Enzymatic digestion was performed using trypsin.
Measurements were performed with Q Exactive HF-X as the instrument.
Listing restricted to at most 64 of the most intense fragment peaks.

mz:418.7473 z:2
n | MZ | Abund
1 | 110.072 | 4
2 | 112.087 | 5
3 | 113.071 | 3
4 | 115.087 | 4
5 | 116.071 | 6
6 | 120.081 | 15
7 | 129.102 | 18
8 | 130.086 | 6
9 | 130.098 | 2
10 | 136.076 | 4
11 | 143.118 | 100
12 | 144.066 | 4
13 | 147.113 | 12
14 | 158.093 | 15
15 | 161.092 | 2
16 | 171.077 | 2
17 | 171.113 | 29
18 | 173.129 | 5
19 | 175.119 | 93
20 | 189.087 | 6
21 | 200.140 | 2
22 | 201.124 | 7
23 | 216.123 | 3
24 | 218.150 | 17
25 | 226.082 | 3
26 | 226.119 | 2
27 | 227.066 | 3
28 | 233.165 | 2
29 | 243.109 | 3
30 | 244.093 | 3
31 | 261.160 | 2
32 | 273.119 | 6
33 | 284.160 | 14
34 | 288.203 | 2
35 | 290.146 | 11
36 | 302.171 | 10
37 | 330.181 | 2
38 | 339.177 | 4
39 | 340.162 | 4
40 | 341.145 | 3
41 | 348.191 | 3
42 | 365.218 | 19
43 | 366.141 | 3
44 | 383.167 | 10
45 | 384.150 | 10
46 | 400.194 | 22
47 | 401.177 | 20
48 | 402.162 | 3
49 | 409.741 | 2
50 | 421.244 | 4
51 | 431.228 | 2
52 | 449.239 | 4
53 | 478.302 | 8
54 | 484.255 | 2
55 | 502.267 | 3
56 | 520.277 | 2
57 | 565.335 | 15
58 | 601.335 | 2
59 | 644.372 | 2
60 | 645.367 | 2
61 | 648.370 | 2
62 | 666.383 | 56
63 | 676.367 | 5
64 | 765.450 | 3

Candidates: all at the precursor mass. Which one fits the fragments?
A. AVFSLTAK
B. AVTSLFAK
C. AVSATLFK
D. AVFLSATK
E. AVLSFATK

Answer: B (AVTSLFAK). The b and y ions that match come to 5 for A, 8 for B, 4 for C, 4 for D and 4 for E.

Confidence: 0.99
Labelled peaks:
120.08	imm. F
129.10	y1-18
130.09	y1-17
143.12	a2
147.11	y1
161.09	int. TS-28
171.08	int. TS-18
171.11	b2
189.09	int. TS
200.14	y2-18
201.12	y2-17
218.15	y2
233.17	int. LF-28
261.16	int. LF
284.16	int. TSL-18
302.17	int. TSL
348.19	y3-17
365.22	y3
409.74	prec-18^2
449.24	int. TSLF
478.30	y4
565.34	y5
601.34	b6-18
648.37	y6-18
666.38	y6
765.45	y7